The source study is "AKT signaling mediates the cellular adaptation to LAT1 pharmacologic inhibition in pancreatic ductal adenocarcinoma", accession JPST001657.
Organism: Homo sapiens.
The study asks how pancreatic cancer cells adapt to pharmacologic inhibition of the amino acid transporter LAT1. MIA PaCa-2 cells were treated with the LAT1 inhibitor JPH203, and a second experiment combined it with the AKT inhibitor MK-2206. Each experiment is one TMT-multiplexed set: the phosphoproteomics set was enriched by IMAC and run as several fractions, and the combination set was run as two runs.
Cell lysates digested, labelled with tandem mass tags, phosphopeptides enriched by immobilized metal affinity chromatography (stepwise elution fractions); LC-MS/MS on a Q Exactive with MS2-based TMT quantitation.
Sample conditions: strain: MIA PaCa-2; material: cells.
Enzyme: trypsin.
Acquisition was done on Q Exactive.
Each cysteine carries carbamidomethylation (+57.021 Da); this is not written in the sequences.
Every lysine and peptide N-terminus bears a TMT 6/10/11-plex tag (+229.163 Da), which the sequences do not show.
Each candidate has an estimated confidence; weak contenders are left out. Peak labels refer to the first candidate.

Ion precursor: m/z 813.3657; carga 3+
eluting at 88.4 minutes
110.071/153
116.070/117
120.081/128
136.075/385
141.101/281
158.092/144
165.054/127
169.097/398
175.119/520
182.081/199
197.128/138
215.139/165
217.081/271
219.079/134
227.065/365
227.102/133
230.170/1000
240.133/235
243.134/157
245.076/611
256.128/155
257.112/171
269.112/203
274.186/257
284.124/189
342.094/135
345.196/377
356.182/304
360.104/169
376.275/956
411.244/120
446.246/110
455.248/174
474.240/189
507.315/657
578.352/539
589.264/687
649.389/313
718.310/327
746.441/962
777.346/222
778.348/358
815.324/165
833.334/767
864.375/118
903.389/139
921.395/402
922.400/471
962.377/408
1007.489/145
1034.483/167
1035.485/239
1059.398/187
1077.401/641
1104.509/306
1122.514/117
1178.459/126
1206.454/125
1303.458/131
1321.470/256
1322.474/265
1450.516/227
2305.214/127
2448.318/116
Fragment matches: 376.28 is y1 +K; 507.32 is y2 +M; 578.35 is y3 +A; 649.39 is y4 +A; 746.44 is y5 +P; 345.20 is b1 +D; 474.24 is b2 +E; 589.26 is b3 +D; 718.31 is b4 +E; 833.33 is b5 +D; 962.38 is b6 +E; 1077.40 is b7 +D; 1206.45 is b8 +E; 1321.47 is b9 +D; 1450.52 is b10 +E; 815.32 is b5-H2O; 1059.40 is b7-H2O; 1303.46 is b9-H2O; 446.25 is a2; 1178.46 is a8; 141.10 is PA-CO internal; 169.10 is PA internal; 215.14 is EI-CO internal; 217.08 is ED-CO internal; 227.07 is ED-H2O internal; 227.10 is EP internal; 240.13 is PAA internal; 243.13 is EI internal; 245.08 is ED internal; 342.09 is DED-H2O internal; 360.10 is DED internal; 230.17 is whole tag; 1322.47 is b9 iso1
ID: DEDEDEDEDEIEPAAMK
How sure: very high, 99%
Lower-ranked matches: none
Calculated monoisotopic mass: 2437.0732 Da
Precursor error: +0.8 ppm
Intensity explained: 65%
Cleavages seen: 15 of 16
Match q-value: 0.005
Protein match: Nucleolin (NCL, P19338)
Protein positions: 160-176
Residues whose order the peaks leave open: I11-E12